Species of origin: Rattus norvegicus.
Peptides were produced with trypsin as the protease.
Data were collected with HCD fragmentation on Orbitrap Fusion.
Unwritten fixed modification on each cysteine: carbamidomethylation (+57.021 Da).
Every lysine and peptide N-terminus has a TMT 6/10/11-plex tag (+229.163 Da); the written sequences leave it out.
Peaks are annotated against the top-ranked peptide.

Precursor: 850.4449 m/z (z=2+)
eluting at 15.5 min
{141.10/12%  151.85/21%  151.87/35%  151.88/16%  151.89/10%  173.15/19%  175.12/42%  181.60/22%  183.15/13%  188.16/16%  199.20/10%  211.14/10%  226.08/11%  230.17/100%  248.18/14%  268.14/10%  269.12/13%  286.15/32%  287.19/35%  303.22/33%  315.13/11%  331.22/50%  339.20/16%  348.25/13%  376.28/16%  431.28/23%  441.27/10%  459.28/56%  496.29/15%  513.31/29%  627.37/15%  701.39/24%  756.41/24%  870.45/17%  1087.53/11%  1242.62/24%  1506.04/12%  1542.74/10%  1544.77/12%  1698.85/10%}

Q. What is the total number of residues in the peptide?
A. It has 13 residues.

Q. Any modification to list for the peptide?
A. No, none to report.

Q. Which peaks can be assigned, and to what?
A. 175.12 [y1+]; 513.31 [y4+]; 701.39 [y6+]; 331.22 [b1+]; 459.28 [b2+]; 627.37 [b4+]; 756.41 [b5+]; 870.45 [b6+]; 286.15 [y2-NH3+]; 496.29 [y4-NH3+]; 441.27 [b2-H2O+]; 303.22 [a1+]; 431.28 [a2+]; 183.15 [internal PI-CO]; 211.14 [internal PI]; 315.13 [internal AEN]; 339.20 [internal PIQ]; 230.17 [cleaved tag]

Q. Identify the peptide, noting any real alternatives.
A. TQPAENESTPIQR
Est. probability: 0.99

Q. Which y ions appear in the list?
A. y1, y4 and y6.

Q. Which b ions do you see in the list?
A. b1, b2, b4, b5 and b6.